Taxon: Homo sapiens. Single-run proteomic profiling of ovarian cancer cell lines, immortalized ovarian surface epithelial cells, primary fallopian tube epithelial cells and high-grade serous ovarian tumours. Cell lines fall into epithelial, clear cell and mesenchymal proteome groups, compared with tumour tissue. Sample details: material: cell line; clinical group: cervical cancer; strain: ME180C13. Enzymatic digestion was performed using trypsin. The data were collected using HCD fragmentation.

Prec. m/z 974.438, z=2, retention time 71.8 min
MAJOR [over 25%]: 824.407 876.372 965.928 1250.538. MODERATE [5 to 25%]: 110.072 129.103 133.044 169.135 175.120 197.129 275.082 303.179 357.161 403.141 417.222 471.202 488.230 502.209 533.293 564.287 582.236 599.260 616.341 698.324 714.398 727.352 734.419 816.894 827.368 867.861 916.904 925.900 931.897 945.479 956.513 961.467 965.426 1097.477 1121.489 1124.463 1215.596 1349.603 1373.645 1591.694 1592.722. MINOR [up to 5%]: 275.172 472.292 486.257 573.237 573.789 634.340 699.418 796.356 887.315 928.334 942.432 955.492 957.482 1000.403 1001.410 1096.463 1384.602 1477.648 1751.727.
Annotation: Imm-H = 110.07 | Imm-C(cam) = 133.04 | a2 = 169.14 | y1 = 175.12 | b2 = 197.13 | internal C[+57.0215]N = 275.08 | y2 = 303.18 | b3 = 357.16 | internal C[+57.0215]NQ = 403.14 | y3 = 417.22 | b4 = 471.20 | internal VC[+57.0215]NQ = 502.21 | y4 = 564.29 | b5-NH3 = 582.24 | b5 = 599.26 | b6 = 698.32 | y5 = 727.35 | y12²⁺ = 796.36 | y6 = 824.41 | b7 = 827.37 | y13-NH3²⁺ = 867.86 | y13²⁺ = 876.37 | y14-H2O²⁺ = 916.90 | y14²⁺ = 925.90 | y7 = 961.47 | precursor-H2O²⁺ = 965.43 | precursor-NH3²⁺ = 965.93 | a9 = 1096.46 | y8 = 1121.49 | b9 = 1124.46 | y9 = 1250.54 | y10 = 1349.60 | b11 = 1384.60 | y11 = 1477.65 | y12 = 1591.69 | y13 = 1751.73
Suggested sequence: PVC[+57.0215]NQVEC[+57.0215]HPYFNQR
Reliability: 99%
Modifications: carbamidomethylation on C3 and carbamidomethylation on C8; Share of listed intensity explained: 78%; Neutral mass: 1946.861 Da; Order taken from the database: none